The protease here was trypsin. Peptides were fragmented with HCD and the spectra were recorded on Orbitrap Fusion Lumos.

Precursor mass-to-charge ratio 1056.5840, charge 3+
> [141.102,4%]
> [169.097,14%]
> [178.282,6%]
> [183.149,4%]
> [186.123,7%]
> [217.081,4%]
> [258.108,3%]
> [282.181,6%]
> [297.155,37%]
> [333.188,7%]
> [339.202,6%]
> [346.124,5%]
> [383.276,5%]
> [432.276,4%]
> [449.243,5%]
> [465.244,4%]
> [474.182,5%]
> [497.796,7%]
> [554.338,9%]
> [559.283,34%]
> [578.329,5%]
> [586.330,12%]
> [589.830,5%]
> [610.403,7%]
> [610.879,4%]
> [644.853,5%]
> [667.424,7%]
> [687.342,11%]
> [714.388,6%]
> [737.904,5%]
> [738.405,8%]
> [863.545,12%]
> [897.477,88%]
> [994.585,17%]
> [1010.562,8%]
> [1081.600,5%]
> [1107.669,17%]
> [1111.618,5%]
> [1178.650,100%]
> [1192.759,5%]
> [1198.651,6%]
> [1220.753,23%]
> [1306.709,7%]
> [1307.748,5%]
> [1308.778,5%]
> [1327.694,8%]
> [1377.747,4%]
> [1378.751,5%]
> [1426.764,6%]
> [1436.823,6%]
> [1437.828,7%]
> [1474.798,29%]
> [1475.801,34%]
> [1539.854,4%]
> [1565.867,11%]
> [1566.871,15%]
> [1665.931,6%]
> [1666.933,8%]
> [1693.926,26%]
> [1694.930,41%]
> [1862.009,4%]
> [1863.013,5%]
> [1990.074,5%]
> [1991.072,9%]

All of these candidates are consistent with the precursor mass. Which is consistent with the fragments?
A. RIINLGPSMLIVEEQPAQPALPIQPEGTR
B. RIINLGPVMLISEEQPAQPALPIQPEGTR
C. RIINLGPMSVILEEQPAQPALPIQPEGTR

Option B. Compare the matched b and y ions: 21 for A, 29 for B and 21 for C.

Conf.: firm
Identified fragments:
ion	m/z
y11	1178.650
y8	897.477
b15 isotope	1694.930
int(QPA)	297.155
y5	559.283
y14 isotope	1475.801
y14	1474.798
b15	1693.926
b11	1220.753
b10	1107.669
b9	994.585
b14 isotope	1566.871
int(PA)	169.097
b8	863.545
b14	1565.867
y6	687.342
b18 isotope	1991.072
b10^2+	554.338
y25-NH3^2+	1327.694
a15 isotope	1666.933
y9	1010.562
y14^2+ isotope	738.405
b13 isotope	1437.828
b6	667.424
b9^2+	497.796
y12	1306.709
y3	333.188
b5	610.403
int(PAL)	282.181
a15	1665.931
int(PIQ)	339.202
b13	1436.823
y14^2+	737.904
y8^2+	449.243
int(PAQPAL)	578.329
y13 isotope	1378.751
y12-H2O^2+	644.853
y10	1081.600
int(SEE)	346.124
b3	383.276
a11	1192.759
b17 isotope	1863.013
b18	1990.074
y11^2+	589.830
int(SEEQ)	474.182
int(SE)	217.081
int(PAQPA)	465.244
int(PA-CO)	141.102
y13	1377.747
b11^2+	610.879
b8^2+	432.276
b17	1862.009
int(EQ)	258.108